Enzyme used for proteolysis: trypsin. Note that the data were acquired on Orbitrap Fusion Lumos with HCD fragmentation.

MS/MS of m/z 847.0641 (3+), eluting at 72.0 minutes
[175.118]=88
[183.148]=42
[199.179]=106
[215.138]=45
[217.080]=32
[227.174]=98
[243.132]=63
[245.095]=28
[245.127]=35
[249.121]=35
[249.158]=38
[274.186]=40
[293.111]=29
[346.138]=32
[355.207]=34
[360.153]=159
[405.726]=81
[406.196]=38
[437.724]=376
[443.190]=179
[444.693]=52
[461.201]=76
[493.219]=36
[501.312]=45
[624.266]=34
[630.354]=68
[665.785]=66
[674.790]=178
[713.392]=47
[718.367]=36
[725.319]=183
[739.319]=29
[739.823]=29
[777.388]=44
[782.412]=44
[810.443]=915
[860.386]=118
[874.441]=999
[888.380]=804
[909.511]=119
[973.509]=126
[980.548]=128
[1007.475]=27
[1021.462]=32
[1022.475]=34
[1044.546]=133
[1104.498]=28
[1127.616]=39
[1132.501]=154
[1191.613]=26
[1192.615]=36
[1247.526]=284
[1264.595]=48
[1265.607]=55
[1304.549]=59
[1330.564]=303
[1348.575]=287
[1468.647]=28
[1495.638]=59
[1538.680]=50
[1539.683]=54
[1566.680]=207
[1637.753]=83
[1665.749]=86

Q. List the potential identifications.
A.
1) [-17.0265]-QDLRDNYPFDTFAVPM[+15.9949]EQVVR (secure)

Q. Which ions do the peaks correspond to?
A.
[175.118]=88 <y1+>
[183.148]=42 <?>
[199.179]=106 <?>
[215.138]=45 <?>
[217.080]=32 <DT internal>
[227.174]=98 <?>
[243.132]=63 <?>
[245.095]=28 <PM[+15.9949] internal>
[245.127]=35 <PF internal>
[249.121]=35 <TF internal>
[249.158]=38 <?>
[274.186]=40 <y2+>
[293.111]=29 <?>
[346.138]=32 <?>
[355.207]=34 <?>
[360.153]=159 <PFD internal>
[405.726]=81 <y7-CH4SO++>
[406.196]=38 <?>
[437.724]=376 <y7++>
[443.190]=179 <?>
[444.693]=52 <b7++>
[461.201]=76 <PFDT internal>
[493.219]=36 <b8++>
[501.312]=45 <y4+>
[624.266]=34 <b10++>
[630.354]=68 <y5+>
[665.785]=66 <b11-H2O++>
[674.790]=178 <b11++>
[713.392]=47 <y6-CH4SO+>
[718.367]=36 <?>
[725.319]=183 <b6+>
[739.319]=29 <b12-H2O++>
[739.823]=29 <b12-H2O++ iso1>
[777.388]=44 <y6+>
[782.412]=44 <?>
[810.443]=915 <y7-CH4SO+>
[860.386]=118 <a7+>
[874.441]=999 <y7+>
[888.380]=804 <b7+>
[909.511]=119 <y8-CH4SO+>
[973.509]=126 <y8+>
[980.548]=128 <y9-CH4SO+>
[1007.475]=27 <?>
[1021.462]=32 <?>
[1022.475]=34 <y17++>
[1044.546]=133 <y9+>
[1104.498]=28 <?>
[1127.616]=39 <y10-CH4SO+>
[1132.501]=154 <b9+>
[1191.613]=26 <y10+>
[1192.615]=36 <y10+ iso1>
[1247.526]=284 <b10+>
[1264.595]=48 <?>
[1265.607]=55 <?>
[1304.549]=59 <?>
[1330.564]=303 <b11-H2O+>
[1348.575]=287 <b11+>
[1468.647]=28 <?>
[1495.638]=59 <b12+>
[1538.680]=50 <a13+>
[1539.683]=54 <a13+ iso1>
[1566.680]=207 <b13+>
[1637.753]=83 <a14+>
[1665.749]=86 <b14+>